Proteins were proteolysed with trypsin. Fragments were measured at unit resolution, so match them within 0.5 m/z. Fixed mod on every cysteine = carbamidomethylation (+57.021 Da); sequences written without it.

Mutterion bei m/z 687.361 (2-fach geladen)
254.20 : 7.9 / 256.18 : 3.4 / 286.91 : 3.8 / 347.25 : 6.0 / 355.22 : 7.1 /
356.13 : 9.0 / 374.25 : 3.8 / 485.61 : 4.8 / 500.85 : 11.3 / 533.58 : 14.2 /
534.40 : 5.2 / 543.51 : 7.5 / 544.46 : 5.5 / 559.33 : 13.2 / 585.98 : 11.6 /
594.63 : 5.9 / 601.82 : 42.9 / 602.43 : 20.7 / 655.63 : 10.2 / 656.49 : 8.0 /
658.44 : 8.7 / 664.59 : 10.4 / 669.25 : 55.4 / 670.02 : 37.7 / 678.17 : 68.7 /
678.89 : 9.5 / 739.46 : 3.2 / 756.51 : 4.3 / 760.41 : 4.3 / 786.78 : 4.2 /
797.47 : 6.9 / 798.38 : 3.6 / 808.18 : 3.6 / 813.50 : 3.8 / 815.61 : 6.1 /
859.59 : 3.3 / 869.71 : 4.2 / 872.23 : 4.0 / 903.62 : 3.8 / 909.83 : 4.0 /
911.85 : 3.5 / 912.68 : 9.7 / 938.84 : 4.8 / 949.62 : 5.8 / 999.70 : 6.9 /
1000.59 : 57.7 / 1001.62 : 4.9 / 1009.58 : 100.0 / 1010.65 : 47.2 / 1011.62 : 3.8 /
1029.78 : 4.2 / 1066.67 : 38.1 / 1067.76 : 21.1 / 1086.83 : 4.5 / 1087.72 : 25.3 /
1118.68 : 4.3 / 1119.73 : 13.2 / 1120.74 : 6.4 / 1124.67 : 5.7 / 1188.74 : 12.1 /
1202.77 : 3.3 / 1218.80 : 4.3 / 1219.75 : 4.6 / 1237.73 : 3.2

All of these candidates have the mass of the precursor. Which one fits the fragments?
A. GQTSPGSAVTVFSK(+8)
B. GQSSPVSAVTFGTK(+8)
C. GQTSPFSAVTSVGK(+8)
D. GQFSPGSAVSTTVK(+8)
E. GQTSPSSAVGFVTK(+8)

Option: E; peptide: GQTSPSSAVGFVTK(+8). How many b and y ions does each candidate match? 11 for A, 7 for B, 13 for C, 8 for D and 17 for E.

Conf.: secure
Peak annotations:
| m/z | ion |
|---|---|
| 678.17 | prec-H2O++ |
| 1000.59 | y10 |
| 1087.72 | y11 |
| 559.33 | y5 |
| 1188.74 | y12 |
| 585.98 | y12-H2O++ |
| 500.85 | y10++ |
| 356.13 | b4-H2O |
| 658.44 | y6 |
| 355.22 | y3 |
| 797.47 | b9-H2O |
| 1219.75 | b13 |
| 1118.68 | b12 |
| 903.62 | y9 |
| 374.25 | b4 |
| 256.18 | y2 |